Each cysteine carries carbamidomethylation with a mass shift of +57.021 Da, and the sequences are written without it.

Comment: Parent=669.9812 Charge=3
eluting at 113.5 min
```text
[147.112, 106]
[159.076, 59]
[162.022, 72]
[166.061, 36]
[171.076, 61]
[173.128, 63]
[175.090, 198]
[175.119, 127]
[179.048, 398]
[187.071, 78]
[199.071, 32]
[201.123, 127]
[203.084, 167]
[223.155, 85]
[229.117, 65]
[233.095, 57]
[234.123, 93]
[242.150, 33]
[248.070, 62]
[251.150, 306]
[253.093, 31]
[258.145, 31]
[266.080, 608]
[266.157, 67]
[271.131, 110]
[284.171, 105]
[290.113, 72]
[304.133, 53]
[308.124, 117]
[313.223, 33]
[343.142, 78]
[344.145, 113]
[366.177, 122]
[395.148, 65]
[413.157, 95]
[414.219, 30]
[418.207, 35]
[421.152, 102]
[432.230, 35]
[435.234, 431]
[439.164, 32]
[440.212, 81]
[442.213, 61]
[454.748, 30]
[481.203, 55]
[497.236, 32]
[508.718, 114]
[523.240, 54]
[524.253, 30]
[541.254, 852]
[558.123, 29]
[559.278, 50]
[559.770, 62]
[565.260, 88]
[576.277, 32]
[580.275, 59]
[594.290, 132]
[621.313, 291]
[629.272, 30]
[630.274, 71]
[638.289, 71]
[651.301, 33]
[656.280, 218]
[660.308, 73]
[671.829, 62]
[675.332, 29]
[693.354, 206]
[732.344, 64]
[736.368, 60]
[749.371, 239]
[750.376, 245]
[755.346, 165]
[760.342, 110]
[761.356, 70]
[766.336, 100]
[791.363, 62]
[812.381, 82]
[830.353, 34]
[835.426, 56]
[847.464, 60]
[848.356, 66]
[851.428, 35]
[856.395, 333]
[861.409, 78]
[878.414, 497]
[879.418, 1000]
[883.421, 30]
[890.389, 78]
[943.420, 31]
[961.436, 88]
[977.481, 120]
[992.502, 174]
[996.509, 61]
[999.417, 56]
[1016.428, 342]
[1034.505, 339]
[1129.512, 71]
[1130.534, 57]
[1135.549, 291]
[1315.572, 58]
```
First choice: LHDLDVGEICTVDPCHK (prob. 99%)
PTMs: only the fixed ones; Elemental formula: C84H134N24O29S2; Calculated mass: 2006.9190 Da; Bond coverage: 13 of 16; Protein match: Negative elongation factor B (NELFB, Q8WX92); Location: 245-261; Organism: Homo sapiens; Residues whose order the peaks leave open: L1-H2, L4-D5, P14-C15
What each peak is: y1 = 147.112; y2 = 284.171; y4 = 541.254; y4++ = 271.131; y5 = 656.280; y6 = 755.346; y7 = 856.395; y8 = 1016.428; y8++ = 508.718; y9 = 1129.512; y9++ = 565.260; y11 = 1315.572; b2 = 251.150; b3 = 366.177; b5 = 594.290; b6 = 693.354; b7 = 750.376; b8 = 879.418; b8++ = 440.212; b9 = 992.502; y4-H2O = 523.240; b5-H2O = 576.277; b8-H2O = 861.409; a2 = 223.155; a8 = 851.428; internal GE-CO = 159.076; internal TV-CO = 173.128; internal GE = 187.071; internal TV = 201.123; internal DL = 229.117; internal HD = 253.093; internal DLD = 344.145; internal PCH = 395.148; internal HDLD = 481.203

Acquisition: Sample source (organism): Homo sapiens. Sample details: material: peripheral blood mononuclear cell nuclear extract; treatment: none (nuclear proteome); extract: nuclear extract, FASP digest; method: label-free, SAX fractionation; fraction: SAX pH 6. Fragmentation was carried out by HCD.